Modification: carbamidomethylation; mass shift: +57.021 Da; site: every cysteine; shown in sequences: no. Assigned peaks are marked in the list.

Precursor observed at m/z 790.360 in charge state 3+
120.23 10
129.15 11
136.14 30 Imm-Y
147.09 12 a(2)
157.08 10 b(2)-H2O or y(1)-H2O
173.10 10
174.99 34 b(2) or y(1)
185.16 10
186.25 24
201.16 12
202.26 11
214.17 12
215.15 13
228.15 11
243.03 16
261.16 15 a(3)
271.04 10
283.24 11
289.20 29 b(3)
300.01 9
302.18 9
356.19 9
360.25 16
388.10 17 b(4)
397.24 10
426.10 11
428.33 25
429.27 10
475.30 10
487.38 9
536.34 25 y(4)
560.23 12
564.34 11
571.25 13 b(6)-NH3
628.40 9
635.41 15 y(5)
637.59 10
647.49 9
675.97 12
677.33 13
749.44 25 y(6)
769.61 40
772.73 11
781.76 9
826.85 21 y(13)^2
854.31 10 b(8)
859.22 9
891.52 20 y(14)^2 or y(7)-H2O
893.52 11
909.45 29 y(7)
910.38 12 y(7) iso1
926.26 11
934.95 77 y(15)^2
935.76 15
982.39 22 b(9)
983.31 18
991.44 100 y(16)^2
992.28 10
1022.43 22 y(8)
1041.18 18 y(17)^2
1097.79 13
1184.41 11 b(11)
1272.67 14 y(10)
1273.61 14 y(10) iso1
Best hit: SSNVLSEDQDSYLCNVTLFR, carrying a sodium ion in place of a proton (+21.982 Da) at an undetermined site 0.90
Protein match: V-type proton ATPase subunit C 1 (ATP6V1C1, P21283)
Residues: 212-231
Protein's organism: Homo sapiens
Observed mass: 2368.058 Da

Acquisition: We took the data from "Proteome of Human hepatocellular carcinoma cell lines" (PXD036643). This one is from Homo sapiens. Sample conditions: run type: fraction series; strain: HCCLM3; material: cultured cells; health: hepatocellular carcinoma; medium: DMEM with 10% fetal bovine serum; extract: whole-cell lysate tryptic peptides, high-pH reversed-phase fractionated; fraction: 4. For digestion, trypsin was used. Instrument: Q Exactive HF; fragmentation: HCD. Expect fragment mass errors of up to 0.5 m/z.